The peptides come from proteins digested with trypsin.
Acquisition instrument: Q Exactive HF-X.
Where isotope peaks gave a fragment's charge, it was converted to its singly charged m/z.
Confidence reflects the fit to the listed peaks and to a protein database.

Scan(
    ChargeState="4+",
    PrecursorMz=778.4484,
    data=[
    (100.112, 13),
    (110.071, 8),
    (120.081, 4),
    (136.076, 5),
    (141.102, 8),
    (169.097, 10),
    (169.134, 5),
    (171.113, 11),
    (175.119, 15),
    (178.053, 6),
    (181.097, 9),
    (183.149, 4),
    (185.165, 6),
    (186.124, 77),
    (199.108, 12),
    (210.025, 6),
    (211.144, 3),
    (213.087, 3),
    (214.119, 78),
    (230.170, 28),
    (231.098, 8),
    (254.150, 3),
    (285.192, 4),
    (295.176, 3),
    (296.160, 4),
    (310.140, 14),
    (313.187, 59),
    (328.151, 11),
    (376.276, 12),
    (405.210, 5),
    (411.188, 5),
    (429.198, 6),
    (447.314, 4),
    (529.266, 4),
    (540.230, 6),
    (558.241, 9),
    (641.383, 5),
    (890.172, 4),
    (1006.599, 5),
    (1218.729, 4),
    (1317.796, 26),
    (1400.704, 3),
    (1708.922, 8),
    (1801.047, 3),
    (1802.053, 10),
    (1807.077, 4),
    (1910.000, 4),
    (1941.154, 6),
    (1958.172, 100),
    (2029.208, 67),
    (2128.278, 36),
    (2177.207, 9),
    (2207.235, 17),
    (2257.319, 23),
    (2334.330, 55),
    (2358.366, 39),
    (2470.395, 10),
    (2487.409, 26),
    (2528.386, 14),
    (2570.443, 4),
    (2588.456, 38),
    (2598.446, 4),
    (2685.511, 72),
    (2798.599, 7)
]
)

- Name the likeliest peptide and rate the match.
  NVVLPTETEVAPAK(+229.16)DVTLLK(+229.16)ETER, probability 99%

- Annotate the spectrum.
  y1: 175.12
y3: 405.21
y8: 1218.73
y9: 1317.80
y13: 1958.17
y14: 2029.21
y15: 2128.28
y16: 2257.32
y17: 2358.37
y18: 2487.41
y19: 2588.46
y20: 2685.51
y21: 2798.60
b2: 214.12
b3: 313.19
y13-NH3: 1941.15
y14-NH3^2: 1006.60
y18-NH3: 2470.40
y19-H2O: 2570.44
b3-H2O: 295.18
b3-NH3: 296.16
a2: 186.12
a3: 285.19
internal-AP-CO: 141.10
internal-AP: 169.10
internal-VA: 171.11
internal-PT-H2O: 181.10
internal-LP-CO: 183.15
internal-PT: 199.11
internal-LP: 211.14
internal-TE-H2O: 213.09
internal-TE: 231.10
internal-PTE-H2O: 310.14
internal-PTE: 328.15
internal-PTET: 429.20
internal-PTETE: 558.24
internal-PAK(+229.16)D: 641.38
cleaved tag: 230.17

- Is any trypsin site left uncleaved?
  Uncut after K14 and K20; total 2.

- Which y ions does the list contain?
  y1, y3, y8, y9, y13, y14, y15, y16, y17, y18, y19, y20 and y21.

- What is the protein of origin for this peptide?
  Microtubule-associated protein 4 (MAP4, P27816), residues 333 to 356.

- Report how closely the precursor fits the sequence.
  The deviation from the calculated m/z of 778.4483 is +0.2 ppm.